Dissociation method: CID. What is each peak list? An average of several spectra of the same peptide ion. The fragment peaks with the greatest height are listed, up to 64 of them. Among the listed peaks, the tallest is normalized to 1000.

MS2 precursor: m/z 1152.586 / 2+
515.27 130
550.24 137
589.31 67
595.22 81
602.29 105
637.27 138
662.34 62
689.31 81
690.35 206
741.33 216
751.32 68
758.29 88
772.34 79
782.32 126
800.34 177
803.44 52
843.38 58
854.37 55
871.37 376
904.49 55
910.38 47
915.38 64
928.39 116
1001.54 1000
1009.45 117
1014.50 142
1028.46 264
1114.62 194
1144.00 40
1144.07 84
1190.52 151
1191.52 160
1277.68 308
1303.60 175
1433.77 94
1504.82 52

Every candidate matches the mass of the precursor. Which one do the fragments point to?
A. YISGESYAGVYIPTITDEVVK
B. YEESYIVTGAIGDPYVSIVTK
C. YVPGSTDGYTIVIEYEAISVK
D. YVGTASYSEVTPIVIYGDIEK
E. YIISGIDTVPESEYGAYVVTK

Final answer: A, YISGESYAGVYIPTITDEVVK. b and y ions with a match: 16 for A, 0 for B, 0 for C, 0 for D and 1 for E.

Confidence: 99%
Peak labels: 550.24 b5, 589.31 y5, 637.27 b6, 690.35 y6, 772.34 a7, 782.32 b7-H2O, 800.34 b7, 803.44 y7, 843.38 a8, 871.37 b8, 904.49 y8, 910.38 b9-H2O, 928.39 b9, 1001.54 y9, 1009.45 b10-H2O, 1014.50 y19^2, 1114.62 y10, 1144.07 p-NH3^2, 1190.52 b11, 1191.52 b11 isotope, 1277.68 y11, 1303.60 b12, 1433.77 y13